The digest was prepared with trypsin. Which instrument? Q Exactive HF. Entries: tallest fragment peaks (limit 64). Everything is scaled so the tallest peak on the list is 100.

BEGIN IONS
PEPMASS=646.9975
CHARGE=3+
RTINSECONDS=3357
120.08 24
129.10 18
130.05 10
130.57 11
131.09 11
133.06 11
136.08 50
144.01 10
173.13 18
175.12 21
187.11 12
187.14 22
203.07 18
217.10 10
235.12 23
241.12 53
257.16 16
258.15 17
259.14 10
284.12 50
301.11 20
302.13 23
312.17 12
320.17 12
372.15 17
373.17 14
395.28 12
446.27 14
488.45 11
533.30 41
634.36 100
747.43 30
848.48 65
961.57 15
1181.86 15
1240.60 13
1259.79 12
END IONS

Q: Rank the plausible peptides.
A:
#1 DSVAAAGQDYLTITSLSAR | firm, 99%

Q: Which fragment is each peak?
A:
y6+: 634.36
y8+: 848.48
b3-H2O+: 284.12
Y immonium: 136.08
y5+: 533.30
y7+: 747.43
b3+: 302.13
y1+: 175.12
int. GQD: 301.11
b2+: 203.07
int. AGQD: 372.15
int. SVA: 258.15
y9+: 961.57
b4+: 373.17
y4+: 446.27
int. SV: 187.11